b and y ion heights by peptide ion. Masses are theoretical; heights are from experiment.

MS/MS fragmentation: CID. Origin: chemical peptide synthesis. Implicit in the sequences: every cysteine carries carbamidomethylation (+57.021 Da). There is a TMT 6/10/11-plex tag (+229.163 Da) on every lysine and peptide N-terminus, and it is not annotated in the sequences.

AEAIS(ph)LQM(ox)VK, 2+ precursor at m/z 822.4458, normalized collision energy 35
301.207 ... 220 = b1+
376.276 ... 949 = y1+
430.250 ... 480 = b2+
432.265 ... 40 = y5++
475.344 ... 360 = y2+
501.287 ... 519 = b3+
515.764 ... 20 = y6++
572.306 ... 20 = y7++
607.825 ... 20 = y8++
614.371 ... 789 = b4+
622.380 ... 220 = y3+
672.346 ... 10 = y9++
750.438 ... 999 = y4+
781.369 ... 310 = b5+
863.522 ... 629 = y5+
1022.512 ... 170 = b7+
1030.521 ... 490 = y6+
1143.605 ... 90 = y7+
1169.547 ... 120 = b8+
1214.642 ... 180 = y8+
1268.616 ... 450 = b9+
1343.684 ... 50 = y9+

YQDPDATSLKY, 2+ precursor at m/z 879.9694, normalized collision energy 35
393.234 ... 50 = b1+
521.292 ... 70 = b2+
539.339 ... 90 = y2+
636.319 ... 999 = b3+
652.423 ... 30 = y3+
733.372 ... 20 = b4+
739.455 ... 60 = y4+
789.432 ... 270 = b10++
840.503 ... 50 = y5+
848.399 ... 340 = b5+
911.540 ... 310 = y6+
919.436 ... 20 = b6+
1020.484 ... 10 = b7+
1026.567 ... 10 = y7+
1107.516 ... 10 = b8+
1123.620 ... 989 = y8+
1220.600 ... 40 = b9+
1238.647 ... 60 = y9+
1366.705 ... 40 = y10+

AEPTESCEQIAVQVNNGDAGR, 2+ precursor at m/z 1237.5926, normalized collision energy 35
430.250 ... 390 = b2+
475.226 ... 40 = y5+
515.257 ... 50 = y10++
527.303 ... 50 = b3+
589.269 ... 70 = y6+
628.350 ... 80 = b4+
703.312 ... 220 = y7+
757.393 ... 310 = b5+
802.380 ... 260 = y8+
815.884 ... 10 = y15++
844.425 ... 110 = b6+
930.439 ... 589 = y9+
1004.456 ... 120 = b7+
1022.971 ... 20 = y19++
1029.507 ... 509 = y10+
1087.493 ... 10 = y20++
1100.544 ... 999 = y11+
1133.498 ... 450 = b8+
1213.628 ... 330 = y12+
1261.557 ... 480 = b9+
1341.687 ... 320 = y13+
1374.641 ... 619 = b10+
1445.678 ... 549 = b11+
1470.729 ... 80 = y14+
1544.746 ... 769 = b12+
1630.760 ... 200 = y15+
1672.805 ... 300 = b13+
1717.792 ... 559 = y16+
1771.873 ... 280 = b14+
1846.835 ... 90 = y17+
1885.916 ... 40 = b15+
1947.882 ... 30 = y18+

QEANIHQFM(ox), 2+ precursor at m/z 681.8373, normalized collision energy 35
313.122 ... 50 = y2+
358.229 ... 10 = b1+
441.180 ... 50 = y3+
461.751 ... 210 = b6++
487.271 ... 40 = b2+
525.780 ... 999 = b7++
558.308 ... 20 = b3+
578.239 ... 130 = y4+
599.314 ... 739 = b8++
672.351 ... 340 = b4+
691.323 ... 10 = y5+
785.435 ... 330 = b5+
805.366 ... 10 = y6+
876.403 ... 30 = y7+
922.494 ... 350 = b6+
1005.446 ... 10 = y8+
1050.553 ... 90 = b7+
1197.621 ... 10 = b8+

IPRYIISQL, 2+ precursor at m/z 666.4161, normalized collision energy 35
260.160 ... 10 = y2+
343.254 ... 240 = b1+
347.193 ... 20 = y3+
380.239 ... 20 = b4++
436.781 ... 50 = b5++
493.323 ... 100 = b6++
536.839 ... 130 = b7++
596.408 ... 30 = b3+
600.869 ... 729 = b8++
759.471 ... 20 = b4+
872.556 ... 70 = b5+
985.640 ... 180 = b6+
989.578 ... 999 = y8+
1072.672 ... 90 = b7+
1200.730 ... 20 = b8+

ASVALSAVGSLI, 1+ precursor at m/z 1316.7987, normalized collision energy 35
388.239 ... 60 = b2+
487.308 ... 210 = b3+
558.345 ... 420 = b4+
559.345 ... 40 = y6+
646.377 ... 20 = y7+
671.429 ... 539 = b5+
758.461 ... 549 = b6+
759.461 ... 20 = y8+
829.498 ... 699 = b7+
830.498 ... 80 = y9+
928.567 ... 999 = b8+
929.567 ... 60 = y10+
985.588 ... 280 = b9+
1072.620 ... 599 = b10+
1185.704 ... 639 = b11+

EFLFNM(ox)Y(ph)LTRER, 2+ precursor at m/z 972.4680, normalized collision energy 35
304.162 ... 110 = y2+
359.213 ... 679 = b1+
459.216 ... 20 = y6++
460.263 ... 110 = y3+
506.281 ... 909 = b2+
561.310 ... 150 = y4+
619.365 ... 999 = b3+
663.289 ... 20 = y9++
674.394 ... 120 = y5+
719.831 ... 40 = y10++
766.434 ... 949 = b4+
793.365 ... 500 = y11++
820.891 ... 200 = b10++
880.477 ... 659 = b5+
885.412 ... 500 = b11++
917.424 ... 320 = y6+
1027.512 ... 170 = b6+
1064.459 ... 230 = y7+
1178.502 ... 539 = y8+
1270.542 ... 140 = b7+
1325.571 ... 500 = y9+
1383.626 ... 130 = b8+
1438.655 ... 200 = y10+
1484.673 ... 40 = b9+
1585.723 ... 350 = y11+
1640.775 ... 40 = b10+
1769.817 ... 500 = b11+